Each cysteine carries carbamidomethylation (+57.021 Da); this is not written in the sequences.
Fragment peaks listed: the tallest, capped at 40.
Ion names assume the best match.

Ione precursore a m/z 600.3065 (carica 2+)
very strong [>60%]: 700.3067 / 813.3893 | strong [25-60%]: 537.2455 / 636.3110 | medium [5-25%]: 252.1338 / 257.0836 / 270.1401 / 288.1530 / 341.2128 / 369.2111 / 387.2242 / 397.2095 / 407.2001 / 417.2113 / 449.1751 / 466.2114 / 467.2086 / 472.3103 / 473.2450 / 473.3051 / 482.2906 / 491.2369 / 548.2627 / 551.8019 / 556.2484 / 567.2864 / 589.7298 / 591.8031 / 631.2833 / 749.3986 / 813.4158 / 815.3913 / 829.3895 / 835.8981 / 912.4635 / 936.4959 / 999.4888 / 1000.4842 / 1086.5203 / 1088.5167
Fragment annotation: y4 466.2114; y5 +A 537.2455; y6 +Y 700.3067; y7 +L 813.3893; y7²⁺ 407.2001; y8 +V 912.4635; y9 +S 999.4888; y10 +S 1086.5203; b3 +LSS 288.1530; b4 +V 387.2242; y4-NH3 449.1751; y5-CH4SO 473.2450; y6-CH4SO 636.3110; y7-CH4SO 749.3986; y9-H2O²⁺ 491.2369; b3-H2O 270.1401; b4-H2O 369.2111; b5-H2O 482.2906; p-NH3²⁺ 591.8031
Suggested sequence: LSSVLYASM[Oxidation]GR
P(correct): 0.99
Modifications: oxidation on M9
Formula: C51H86N14O17S
Explained intensity: 70%
Bond coverage: 7 of 10
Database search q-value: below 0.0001
Neutral mass: 1198.598 Da
Order taken from the database: S8-R11

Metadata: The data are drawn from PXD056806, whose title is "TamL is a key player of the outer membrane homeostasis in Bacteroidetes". The sample comes from Flavobacterium johnsoniae. Experimental condition: medium: CYE medium. The proteins underwent trypsin digestion. Note that the instrument was timsTOF Pro.